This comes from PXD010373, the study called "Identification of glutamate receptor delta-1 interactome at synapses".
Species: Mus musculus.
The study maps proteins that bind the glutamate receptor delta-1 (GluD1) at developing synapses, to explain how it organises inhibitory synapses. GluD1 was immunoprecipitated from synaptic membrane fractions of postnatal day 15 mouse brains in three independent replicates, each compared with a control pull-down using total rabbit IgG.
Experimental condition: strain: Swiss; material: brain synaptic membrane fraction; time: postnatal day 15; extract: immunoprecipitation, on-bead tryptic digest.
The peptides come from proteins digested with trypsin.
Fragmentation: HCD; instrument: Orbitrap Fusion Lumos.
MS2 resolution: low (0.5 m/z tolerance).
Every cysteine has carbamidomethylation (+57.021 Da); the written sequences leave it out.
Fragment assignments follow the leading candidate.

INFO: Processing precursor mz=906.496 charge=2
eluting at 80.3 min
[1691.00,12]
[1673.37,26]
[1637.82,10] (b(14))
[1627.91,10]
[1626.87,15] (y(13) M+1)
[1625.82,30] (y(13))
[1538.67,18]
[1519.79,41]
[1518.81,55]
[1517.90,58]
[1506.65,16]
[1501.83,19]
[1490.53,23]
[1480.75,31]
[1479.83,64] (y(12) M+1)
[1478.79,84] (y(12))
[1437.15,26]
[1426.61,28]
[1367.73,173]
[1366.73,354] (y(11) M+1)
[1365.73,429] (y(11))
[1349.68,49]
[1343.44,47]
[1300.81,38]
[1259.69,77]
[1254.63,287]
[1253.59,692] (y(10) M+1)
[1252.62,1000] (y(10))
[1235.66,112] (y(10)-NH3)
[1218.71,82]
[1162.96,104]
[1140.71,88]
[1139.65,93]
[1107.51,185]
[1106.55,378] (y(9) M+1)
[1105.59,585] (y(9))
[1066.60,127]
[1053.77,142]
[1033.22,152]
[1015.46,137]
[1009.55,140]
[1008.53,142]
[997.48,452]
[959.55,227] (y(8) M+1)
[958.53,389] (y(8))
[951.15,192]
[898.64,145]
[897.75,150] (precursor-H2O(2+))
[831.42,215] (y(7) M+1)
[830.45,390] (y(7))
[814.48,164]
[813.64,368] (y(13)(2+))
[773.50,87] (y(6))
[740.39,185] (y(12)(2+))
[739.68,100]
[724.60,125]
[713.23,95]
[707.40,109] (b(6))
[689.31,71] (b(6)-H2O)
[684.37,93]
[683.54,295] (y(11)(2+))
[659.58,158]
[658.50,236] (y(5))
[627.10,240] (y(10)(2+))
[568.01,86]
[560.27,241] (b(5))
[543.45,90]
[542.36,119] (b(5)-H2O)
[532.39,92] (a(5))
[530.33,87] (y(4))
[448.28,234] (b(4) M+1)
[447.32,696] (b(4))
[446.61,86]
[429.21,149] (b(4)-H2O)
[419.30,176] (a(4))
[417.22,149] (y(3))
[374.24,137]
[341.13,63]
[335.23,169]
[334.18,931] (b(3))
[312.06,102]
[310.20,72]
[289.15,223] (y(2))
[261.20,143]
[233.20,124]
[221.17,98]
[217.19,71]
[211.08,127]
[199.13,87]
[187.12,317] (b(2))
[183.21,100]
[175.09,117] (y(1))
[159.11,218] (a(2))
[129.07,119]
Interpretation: SVFIIFFQGDQLKNR - near certain
Modified residues: none
Formula: C85H130N22O22
Bond coverage: 13 of 14
Protein: V-type proton ATPase 116 kDa subunit a 1 (Atp6v0a1, Q9Z1G4)
Residues: 225-239
Protein's organism: Mus musculus
Precursor neutral mass: 1810.977 Da
Order not fixed by the main ion series: S1-V2